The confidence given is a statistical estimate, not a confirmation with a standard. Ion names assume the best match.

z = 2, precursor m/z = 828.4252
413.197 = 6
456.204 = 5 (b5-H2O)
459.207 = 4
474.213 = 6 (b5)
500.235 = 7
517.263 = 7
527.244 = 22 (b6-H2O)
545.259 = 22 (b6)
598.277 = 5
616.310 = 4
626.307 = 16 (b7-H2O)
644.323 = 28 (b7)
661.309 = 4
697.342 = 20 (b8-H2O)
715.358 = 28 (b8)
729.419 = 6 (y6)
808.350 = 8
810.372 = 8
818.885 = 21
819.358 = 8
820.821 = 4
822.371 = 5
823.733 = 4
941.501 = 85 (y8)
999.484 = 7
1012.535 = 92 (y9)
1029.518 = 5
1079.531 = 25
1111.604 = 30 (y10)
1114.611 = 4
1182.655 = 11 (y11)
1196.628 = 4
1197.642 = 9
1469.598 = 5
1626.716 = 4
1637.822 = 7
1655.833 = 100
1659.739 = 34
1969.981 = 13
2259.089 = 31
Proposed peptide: SLSGEAVAPDALQELR
Match confidence: high
Modified residues: none; Chemical formula: C70H118N20O26; Calculated mass: 1654.8526 Da; Share of listed intensity explained: 52%; Bonds covered: 5 of 15; Species: Periconia digitata; Measured neutral mass: 1654.836 Da; Stretches of unproven order: S1-E5, P9-D10, A11-R16

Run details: This sample is of Periconia digitata origin. The sample: strain: Y3 (CNCM I-4278); material: mycelium. Proteins were proteolysed with trypsin. Tandem mass spectra were obtained on timsTOF Pro.